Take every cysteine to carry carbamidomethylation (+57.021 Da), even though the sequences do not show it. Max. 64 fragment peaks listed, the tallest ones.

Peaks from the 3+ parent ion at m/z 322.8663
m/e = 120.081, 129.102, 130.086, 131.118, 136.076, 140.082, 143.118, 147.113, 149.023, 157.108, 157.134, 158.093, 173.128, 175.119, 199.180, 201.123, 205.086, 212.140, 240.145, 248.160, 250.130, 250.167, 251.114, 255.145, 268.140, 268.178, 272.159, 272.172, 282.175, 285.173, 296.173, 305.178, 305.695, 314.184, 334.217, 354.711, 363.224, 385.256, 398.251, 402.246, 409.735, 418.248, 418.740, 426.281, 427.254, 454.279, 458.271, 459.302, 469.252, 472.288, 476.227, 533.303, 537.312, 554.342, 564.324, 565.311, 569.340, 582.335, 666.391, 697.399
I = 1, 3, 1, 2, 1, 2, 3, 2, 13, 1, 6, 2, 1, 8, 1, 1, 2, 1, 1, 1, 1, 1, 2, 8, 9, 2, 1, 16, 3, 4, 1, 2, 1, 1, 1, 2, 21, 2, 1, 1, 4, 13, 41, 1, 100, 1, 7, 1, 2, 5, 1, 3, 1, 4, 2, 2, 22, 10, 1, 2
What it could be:
1) LQRPSLPR, secure
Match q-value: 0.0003
Species: Candida albicans
Residues whose order the peaks leave open: none
Annotation: 175.119 y(1); 272.172 y(2); 385.256 y(3); 472.288 y(4); 569.340 y(5); 285.173 y(5)^2; 363.224 y(6)^2; 427.254 y(7)^2; 398.251 b(3); 582.335 b(5); 157.108 y(1)-H2O; 158.093 y(1)-NH3; 255.145 y(2)-NH3; 454.279 y(4)-H2O; 354.711 y(6)-NH3^2; 418.248 y(7)-H2O^2; 418.740 y(7)-NH3^2; 564.324 b(5)-H2O; 565.311 b(5)-NH3; 554.342 a(5); 173.128 internal SL-CO; 201.123 internal SL; 469.252 internal QRPS

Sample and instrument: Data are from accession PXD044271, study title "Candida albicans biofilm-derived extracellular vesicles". Biological source: Candida albicans. Sample conditions: strain: SC5314; material: biofilm-derived extracellular vesicles; medium: RPMI 1640 with HEPES; time: 48 h biofilm growth. Proteins were subjected to digestion with trypsin. Spectra were acquired on Q Exactive HF.